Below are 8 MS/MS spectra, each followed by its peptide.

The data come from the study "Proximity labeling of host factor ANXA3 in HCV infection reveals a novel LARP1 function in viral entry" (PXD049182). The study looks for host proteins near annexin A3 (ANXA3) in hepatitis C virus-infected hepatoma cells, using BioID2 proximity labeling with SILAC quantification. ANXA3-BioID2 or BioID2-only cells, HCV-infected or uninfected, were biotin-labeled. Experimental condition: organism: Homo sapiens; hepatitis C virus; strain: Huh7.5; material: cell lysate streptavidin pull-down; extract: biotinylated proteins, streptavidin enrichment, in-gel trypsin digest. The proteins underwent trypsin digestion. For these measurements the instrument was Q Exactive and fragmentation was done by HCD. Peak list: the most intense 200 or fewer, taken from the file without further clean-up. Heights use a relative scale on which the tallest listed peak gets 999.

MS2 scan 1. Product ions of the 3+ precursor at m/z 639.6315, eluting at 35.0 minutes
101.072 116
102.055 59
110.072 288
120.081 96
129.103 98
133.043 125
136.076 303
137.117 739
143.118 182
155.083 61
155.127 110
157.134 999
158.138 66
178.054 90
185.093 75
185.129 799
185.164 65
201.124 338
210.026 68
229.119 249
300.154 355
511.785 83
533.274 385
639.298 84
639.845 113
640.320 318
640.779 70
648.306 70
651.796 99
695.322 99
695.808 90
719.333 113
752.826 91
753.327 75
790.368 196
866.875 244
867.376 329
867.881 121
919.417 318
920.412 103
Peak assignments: y4 = 533.274; y5 +D = 648.306; y6 +A = 719.333; y7 +A = 790.368; y8 +E = 919.417; y11++ +SC(+57.02)K(+8.01) = 651.796; y12++ +S = 695.322; y13++ +D = 752.826; b2 +AL = 185.129; b3 +D = 300.154; b16++ = 866.875; a2 = 157.134; int LD-CO = 201.124; int LD = 229.119; immonium Q = 101.072; immonium E = 102.055; immonium C(cam) = 133.043; immonium Y = 136.076; a2 M+1 = 158.138; y13++ M+1 = 753.327; b16++ M+1 = 867.376; b16++ M+2 = 867.881; y8 M+1 = 920.412
Likeliest peptide: ALDLDSSC(+57.02)K(+8.01)EAADGYQR(+10.01)
Estimated probability: 99%
Other contenders: none
Precursor mass error: +1.4 ppm | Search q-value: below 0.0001

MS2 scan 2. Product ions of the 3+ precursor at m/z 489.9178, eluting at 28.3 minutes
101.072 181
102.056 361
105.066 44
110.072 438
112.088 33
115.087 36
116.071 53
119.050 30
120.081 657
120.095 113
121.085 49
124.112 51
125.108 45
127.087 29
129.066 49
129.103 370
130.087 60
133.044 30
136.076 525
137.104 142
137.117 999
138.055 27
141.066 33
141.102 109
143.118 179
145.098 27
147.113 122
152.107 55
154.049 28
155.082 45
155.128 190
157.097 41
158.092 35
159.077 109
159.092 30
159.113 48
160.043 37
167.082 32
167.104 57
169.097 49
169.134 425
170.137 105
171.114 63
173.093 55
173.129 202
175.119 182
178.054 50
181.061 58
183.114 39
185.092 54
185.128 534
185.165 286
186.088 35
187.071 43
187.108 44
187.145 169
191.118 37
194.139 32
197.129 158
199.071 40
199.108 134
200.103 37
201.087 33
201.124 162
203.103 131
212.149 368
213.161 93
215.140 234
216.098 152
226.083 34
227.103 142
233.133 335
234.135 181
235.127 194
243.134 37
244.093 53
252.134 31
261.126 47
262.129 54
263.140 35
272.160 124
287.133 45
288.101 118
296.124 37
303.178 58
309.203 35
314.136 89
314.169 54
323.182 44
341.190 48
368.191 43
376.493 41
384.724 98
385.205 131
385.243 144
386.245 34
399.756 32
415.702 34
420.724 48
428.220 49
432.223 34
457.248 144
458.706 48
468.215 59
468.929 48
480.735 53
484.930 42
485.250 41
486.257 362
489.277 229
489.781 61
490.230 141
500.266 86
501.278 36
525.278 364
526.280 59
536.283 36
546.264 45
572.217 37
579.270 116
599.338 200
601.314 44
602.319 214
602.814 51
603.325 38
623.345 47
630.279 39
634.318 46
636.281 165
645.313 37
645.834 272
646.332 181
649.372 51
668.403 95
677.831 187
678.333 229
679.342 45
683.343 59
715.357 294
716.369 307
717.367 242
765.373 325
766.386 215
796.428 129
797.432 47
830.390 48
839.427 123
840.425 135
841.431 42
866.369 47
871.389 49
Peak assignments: y1 +K(+8.01) = 155.128; y2 +G = 212.149; y3 +E = 341.190; y4 +S = 428.220; y5 +P = 525.278; y5++ = 263.140; y11++ = 634.318; y12++ +S = 677.831; b2 +LS = 201.124; b6 = 649.372; b7 +F = 796.428; y1-H2O = 137.117; y2-H2O = 194.139; y3-H2O = 323.182; y11-CH4SO++ = 602.319; y12-CH4SO++ = 645.834; b2-H2O = 183.114; a2 = 173.129; immonium E = 102.056; immonium F = 120.081; immonium F M+1 = 121.085; y5 M+1 = 526.280; y12-CH4SO++ M+1 = 646.332; y12++ M+1 = 678.333; b7 M+1 = 797.432
Likeliest peptide: LSNR(+10.01)PAFM(+15.99)PSEGK(+8.01)
Estimated probability: 90%
Other contenders: none
Precursor mass error: +0.6 ppm

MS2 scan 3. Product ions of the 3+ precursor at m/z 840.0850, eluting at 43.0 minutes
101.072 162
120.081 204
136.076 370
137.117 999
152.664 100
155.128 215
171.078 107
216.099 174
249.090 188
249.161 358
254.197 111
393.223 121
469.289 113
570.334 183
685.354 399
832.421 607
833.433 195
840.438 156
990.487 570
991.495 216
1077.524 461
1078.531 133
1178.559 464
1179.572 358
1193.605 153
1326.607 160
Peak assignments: y1 +K(+8.01) = 155.128; y2 +V = 254.197; y4 +SQ = 469.289; y5 +T = 570.334; y6 +D = 685.354; y7 +F = 832.421; y9 +SA = 990.487; y10 +S = 1077.524; y11 +T = 1178.559; b11 = 1193.605; y1-H2O = 137.117; int M(+15.99)T = 249.090; immonium Q = 101.072; immonium F = 120.081; y9 M+1 = 991.495; y10 M+1 = 1078.531; y11 M+1 = 1179.572
Likeliest peptide: LK(+8.01)DLNSQADSLM(+15.99)TSSAFDTSQVK(+8.01)
Estimated probability: 90%
Other contenders: none
Precursor mass error: +3.7 ppm | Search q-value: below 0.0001

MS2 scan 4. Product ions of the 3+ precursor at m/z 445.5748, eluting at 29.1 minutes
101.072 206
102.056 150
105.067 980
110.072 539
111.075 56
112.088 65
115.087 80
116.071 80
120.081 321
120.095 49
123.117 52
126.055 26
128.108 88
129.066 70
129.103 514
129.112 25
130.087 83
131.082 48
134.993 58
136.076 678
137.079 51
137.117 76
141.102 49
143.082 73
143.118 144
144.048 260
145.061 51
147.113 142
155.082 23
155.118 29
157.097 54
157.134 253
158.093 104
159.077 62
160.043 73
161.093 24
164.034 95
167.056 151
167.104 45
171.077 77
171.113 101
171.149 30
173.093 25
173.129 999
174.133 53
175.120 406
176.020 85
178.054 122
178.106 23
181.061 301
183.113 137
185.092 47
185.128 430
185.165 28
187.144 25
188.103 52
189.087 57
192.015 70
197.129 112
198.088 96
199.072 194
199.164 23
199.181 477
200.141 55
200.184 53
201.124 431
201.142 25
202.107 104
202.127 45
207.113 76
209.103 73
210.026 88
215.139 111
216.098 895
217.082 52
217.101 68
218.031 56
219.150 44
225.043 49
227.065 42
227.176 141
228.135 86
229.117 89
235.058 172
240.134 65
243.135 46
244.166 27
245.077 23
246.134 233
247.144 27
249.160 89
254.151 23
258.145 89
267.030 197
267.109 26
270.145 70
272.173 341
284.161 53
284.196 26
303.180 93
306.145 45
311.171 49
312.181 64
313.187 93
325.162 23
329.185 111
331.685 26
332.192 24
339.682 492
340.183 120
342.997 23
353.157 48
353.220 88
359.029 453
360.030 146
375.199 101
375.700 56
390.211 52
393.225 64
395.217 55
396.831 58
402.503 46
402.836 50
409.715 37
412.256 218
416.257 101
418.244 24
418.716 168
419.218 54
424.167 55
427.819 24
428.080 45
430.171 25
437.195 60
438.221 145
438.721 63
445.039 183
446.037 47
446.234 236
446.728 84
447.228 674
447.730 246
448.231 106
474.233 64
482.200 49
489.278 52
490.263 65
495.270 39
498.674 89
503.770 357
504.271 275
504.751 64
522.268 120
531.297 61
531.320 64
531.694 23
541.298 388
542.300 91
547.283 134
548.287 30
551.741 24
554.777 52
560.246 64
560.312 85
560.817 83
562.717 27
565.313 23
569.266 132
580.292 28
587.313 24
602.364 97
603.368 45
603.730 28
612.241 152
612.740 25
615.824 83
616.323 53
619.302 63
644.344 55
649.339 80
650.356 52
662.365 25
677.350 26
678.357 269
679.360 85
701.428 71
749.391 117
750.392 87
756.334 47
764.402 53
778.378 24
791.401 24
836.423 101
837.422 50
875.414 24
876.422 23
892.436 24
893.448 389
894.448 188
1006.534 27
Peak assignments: y1 +R(+10.01) = 185.128; y2 +Q = 313.187; y2++ = 157.097; y3 +V = 412.256; y4 +E = 541.298; y5 +H = 678.357; y5++ = 339.682; y6 +A = 749.391; y6++ = 375.199; y7 +S = 836.423; y7++ = 418.716; y8 +G = 893.448; y8++ = 447.228; y9 +L = 1006.534; y9++ = 503.770; y10++ +L = 560.312; b2 +SQ = 216.098; b3 +L = 329.185; y7-H2O++ = 409.715; y8-H2O++ = 438.221; y11-NH3++ = 615.824; b2-H2O = 198.088; b2-NH3 = 199.072; b3-H2O = 311.171; a2 = 188.103; int LGS-H2O = 240.134; int LGS = 258.145; int LLG = 284.196; int GSAH = 353.157; immonium Q = 101.072; immonium E = 102.056; immonium H = 110.072; immonium H M+1 = 111.075; b2 M+1 = 217.101; y5++ M+1 = 340.183; y6++ M+1 = 375.700; y7++ M+1 = 419.218; y8-H2O++ M+1 = 438.721; y8++ M+1 = 447.730; y8++ M+2 = 448.231; y9++ M+1 = 504.271; y4 M+1 = 542.300; y10++ M+1 = 560.817; y11-NH3++ M+1 = 616.323; y5 M+1 = 679.360; y6 M+1 = 750.392; y7 M+1 = 837.422; y8 M+1 = 894.448
Likeliest peptide: SQLLGSAHEVQR(+10.01)
Estimated probability: 99%
Other contenders: none
Precursor mass error: +3.6 ppm | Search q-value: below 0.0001

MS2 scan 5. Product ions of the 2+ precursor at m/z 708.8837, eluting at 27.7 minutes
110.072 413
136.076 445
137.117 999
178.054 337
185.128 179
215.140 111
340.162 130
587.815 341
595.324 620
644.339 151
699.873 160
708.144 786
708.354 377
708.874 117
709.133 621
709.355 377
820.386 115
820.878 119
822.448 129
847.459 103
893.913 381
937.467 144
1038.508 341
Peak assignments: y1 +R(+10.01) = 185.128; y8 = 937.467; y9 +T = 1038.508; y10++ +K(+8.01) = 587.815; b5 = 595.324; b7 +NL = 822.448; a2 = 215.140; parent-H2O++ = 699.873; int PNQ = 340.162
Likeliest peptide: ELK(+8.01)TDNLPNQAR(+10.01)
Estimated probability: 99%
Other contenders: none
Precursor mass error: +2.9 ppm | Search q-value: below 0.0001

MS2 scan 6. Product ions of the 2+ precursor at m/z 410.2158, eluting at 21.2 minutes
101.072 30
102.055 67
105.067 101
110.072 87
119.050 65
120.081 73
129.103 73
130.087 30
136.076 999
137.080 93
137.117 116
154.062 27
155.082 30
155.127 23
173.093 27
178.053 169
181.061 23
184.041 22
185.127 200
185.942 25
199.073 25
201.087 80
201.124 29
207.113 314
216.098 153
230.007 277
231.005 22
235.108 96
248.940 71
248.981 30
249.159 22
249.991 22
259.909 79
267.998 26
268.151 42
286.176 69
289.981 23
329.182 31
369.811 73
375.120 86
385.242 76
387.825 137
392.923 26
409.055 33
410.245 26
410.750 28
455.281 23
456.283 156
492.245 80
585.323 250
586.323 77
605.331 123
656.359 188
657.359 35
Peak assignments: y1 +R(+10.01) = 185.127; y2 +T = 286.176; y3 +V = 385.242; y4 +A = 456.283; y5 +E = 585.323; y6 +A = 656.359; b2 +YA = 235.108; a2 = 207.113; int AE-CO = 173.093; int AE = 201.087; int VT = 201.124; immonium E = 102.055; immonium Y = 136.076; immonium Y M+1 = 137.080; y5 M+1 = 586.323; y6 M+1 = 657.359
Likeliest peptide: YAEAVTR(+10.01)
Estimated probability: 99%
Other contenders: none
Precursor mass error: +1.0 ppm | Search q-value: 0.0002

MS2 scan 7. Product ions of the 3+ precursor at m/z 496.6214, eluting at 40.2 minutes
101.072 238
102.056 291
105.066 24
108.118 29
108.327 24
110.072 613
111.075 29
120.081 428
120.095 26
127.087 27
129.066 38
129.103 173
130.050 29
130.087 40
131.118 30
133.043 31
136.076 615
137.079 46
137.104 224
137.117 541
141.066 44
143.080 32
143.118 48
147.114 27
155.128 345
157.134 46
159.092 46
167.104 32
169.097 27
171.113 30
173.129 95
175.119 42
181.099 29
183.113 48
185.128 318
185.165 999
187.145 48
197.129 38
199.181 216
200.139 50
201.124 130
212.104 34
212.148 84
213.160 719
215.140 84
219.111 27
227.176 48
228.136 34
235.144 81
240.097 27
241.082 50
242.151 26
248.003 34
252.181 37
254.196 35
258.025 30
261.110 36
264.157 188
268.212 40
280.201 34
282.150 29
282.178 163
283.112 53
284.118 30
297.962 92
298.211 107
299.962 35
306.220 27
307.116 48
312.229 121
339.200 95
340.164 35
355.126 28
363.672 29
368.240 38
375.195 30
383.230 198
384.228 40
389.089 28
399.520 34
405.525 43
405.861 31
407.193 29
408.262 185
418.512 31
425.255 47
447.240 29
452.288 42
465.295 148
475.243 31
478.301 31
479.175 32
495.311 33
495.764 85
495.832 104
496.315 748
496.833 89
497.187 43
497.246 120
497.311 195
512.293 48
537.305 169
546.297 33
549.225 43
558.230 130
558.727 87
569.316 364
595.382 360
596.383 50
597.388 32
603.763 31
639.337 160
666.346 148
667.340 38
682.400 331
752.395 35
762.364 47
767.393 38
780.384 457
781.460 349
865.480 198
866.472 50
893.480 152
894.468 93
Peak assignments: y1 +R(+10.01) = 185.128; y2 +P = 282.178; y3 +T = 383.230; y5 +VI = 595.382; b2 +R(+10.01)L = 280.201; b3 +Q = 408.262; b4 +E = 537.305; b5 +E = 666.346; b6 +N = 780.384; b7 +L = 893.480; b7++ = 447.240; y3-H2O++ = 183.113; y4-H2O = 478.301; a6 = 752.395; a7 = 865.480; immonium Q = 101.072; immonium E = 102.056; y5 M+1 = 596.383; y5 M+2 = 597.388
Likeliest peptide: R(+10.01)LQEENLVITPR(+10.01)
Estimated probability: 99%
Other contenders: none
Precursor mass error: +3.6 ppm | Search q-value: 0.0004

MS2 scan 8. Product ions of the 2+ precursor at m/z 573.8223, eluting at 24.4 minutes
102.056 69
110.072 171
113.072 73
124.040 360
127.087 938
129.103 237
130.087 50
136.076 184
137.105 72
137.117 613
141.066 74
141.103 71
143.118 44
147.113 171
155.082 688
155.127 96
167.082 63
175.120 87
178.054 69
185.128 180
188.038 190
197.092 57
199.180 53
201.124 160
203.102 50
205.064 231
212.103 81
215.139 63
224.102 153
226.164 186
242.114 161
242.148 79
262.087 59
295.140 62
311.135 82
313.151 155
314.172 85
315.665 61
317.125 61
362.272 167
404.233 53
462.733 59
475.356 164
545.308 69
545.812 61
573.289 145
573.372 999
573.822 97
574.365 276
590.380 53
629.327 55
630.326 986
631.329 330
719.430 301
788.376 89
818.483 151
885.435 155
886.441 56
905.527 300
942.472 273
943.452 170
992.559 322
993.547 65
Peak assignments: y1 +K(+8.01) = 155.127; y2 +A = 226.164; y3 +K(+8.01) = 362.272; y4 +I = 475.356; y5 +D = 590.380; y6 +E = 719.430; y7 +V = 818.483; y8 +S = 905.527; y9 +S = 992.559; y10++ +P = 545.308; b2 +GP = 155.082; b3 +S = 242.114; y1-H2O = 137.117; b3-H2O = 224.102; b4-H2O = 311.135; a2 = 127.087; parent++ = 573.822; immonium E = 102.056; y10++ M+1 = 545.812
Likeliest peptide: GPSSVEDIK(+8.01)AK(+8.01)
Estimated probability: 99%
Other contenders: none
Precursor mass error: +3.3 ppm | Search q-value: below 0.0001